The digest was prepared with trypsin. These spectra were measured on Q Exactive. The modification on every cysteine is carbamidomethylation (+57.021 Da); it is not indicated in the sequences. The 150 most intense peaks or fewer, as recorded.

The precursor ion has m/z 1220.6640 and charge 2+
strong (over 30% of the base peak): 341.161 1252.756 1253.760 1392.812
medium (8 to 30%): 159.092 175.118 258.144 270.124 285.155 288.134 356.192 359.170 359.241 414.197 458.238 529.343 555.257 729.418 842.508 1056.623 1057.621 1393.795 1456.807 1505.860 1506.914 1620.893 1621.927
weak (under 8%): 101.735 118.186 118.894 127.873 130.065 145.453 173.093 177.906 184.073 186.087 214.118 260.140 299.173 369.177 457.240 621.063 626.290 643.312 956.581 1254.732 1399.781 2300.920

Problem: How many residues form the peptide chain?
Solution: Its length is 23 residues.

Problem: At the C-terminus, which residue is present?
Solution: Arginine, written R.

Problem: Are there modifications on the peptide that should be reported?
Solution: Yes, as follows: oxidation on M11.

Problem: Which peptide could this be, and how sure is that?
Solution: WTAVNALDLGM[Oxidation]PVTLIAEAVLAR (99%)

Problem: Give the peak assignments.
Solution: 175.118 y1; 359.241 y3; 529.343 y5; 729.418 y7; 842.508 y8; 1056.623 y10; 1252.756 y12; 1399.781 y13; 1456.807 y14; 288.134 b2; 359.170 b3; 458.238 b4; 643.312 b6; 1392.812 y14-CH4SO; 270.124 b2-H2O; 341.161 b3-H2O; 555.257 b5-NH3; 626.290 b6-NH3; 260.140 a2; 173.093 internal-TA; 186.087 internal-NA; 214.118 internal-VN; 285.155 internal-AVN; 356.192 internal-AVNA; 414.197 internal-NALD; 159.092 W immonium; 1057.621 y10 13C; 1253.760 y12 13C

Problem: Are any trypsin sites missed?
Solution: Zero.

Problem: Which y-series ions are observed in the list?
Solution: y1, y3, y5, y7, y8, y10, y12, y13 and y14.

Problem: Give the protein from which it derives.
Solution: 6-phosphogluconate dehydrogenase, decarboxylating (ppm-2, Q7SFZ4), residues 267 to 289.

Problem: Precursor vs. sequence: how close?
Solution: That is an error of -2.5 ppm, since the calculated m/z is 1220.6671.